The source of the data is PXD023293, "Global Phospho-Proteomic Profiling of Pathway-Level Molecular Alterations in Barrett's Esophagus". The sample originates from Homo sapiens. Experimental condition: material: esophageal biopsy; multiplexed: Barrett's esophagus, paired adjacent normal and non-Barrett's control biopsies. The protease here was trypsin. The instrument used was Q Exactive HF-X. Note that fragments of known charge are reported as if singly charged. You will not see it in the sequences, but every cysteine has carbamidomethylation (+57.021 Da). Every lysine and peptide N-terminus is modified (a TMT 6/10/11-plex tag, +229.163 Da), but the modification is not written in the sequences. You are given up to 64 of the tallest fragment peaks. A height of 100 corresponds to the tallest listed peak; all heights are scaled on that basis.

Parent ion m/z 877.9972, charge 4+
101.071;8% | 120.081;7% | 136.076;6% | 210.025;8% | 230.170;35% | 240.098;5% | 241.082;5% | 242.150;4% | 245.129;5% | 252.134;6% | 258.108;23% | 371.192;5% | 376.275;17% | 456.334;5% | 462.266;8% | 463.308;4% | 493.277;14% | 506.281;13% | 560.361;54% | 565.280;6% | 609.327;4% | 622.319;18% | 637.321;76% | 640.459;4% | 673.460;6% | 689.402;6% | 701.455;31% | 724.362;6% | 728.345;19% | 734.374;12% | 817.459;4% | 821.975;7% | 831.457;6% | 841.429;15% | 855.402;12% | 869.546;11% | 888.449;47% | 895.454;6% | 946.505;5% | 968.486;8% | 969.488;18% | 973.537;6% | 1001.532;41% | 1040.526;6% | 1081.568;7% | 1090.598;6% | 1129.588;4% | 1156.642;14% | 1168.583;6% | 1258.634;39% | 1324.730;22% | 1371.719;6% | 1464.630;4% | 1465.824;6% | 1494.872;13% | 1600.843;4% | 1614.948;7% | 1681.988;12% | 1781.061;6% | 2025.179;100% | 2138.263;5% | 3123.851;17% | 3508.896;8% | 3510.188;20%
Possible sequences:
* EFMPPGLQELIPFVKPAPIEQEPSK | 99%
Modifications: only the fixed ones | Chemical formula: C156[13C]12H265N32[15N]3O43S | Theoretical neutral mass: 3507.9660 Da | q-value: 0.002 | Organism: Homo sapiens | Measured neutral mass: 3507.960 Da | Stretches of unproven order: E1-F2, P5-G6, P12-F13, P16-A17, P18-I19
Matched peaks:
| m/z | ion |
|---|---|
| 101.071 | imm Q |
| 120.081 | imm F |
| 230.170 | cleaved tag |
| 240.098 | internal QE-H2O |
| 242.150 | internal LQ |
| 245.129 | internal PF |
| 252.134 | internal PPG |
| 258.108 | internal QE |
| 371.192 | internal LQE |
| 376.275 | y_1 |
| 463.308 | y_2 |
| 493.277 | internal PPGLQ |
| 506.281 | b_2 |
| 560.361 | y_3 |
| 609.327 | a_3 |
| 622.319 | internal PPGLQE |
| 637.321 | b_3 |
| 689.402 | y_4 |
| 701.455 | internal PFVK |
| 734.374 | b_4 |
| 817.459 | y_5 |
| 869.546 | internal PFVKPA |
| 888.449 | b_6 |
| 946.505 | y_6 |
| 973.537 | a_7 |
| 1001.532 | b_7 |
| 1129.588 | b_8 |
| 1156.642 | y_8 |
| 1258.634 | b_9 |
| 1324.730 | y_10 |
| 1371.719 | b_10 |
| 1681.988 | y_11 |
| 1781.061 | y_12 |
| 2025.179 | y_14 |
| 2138.263 | y_15 |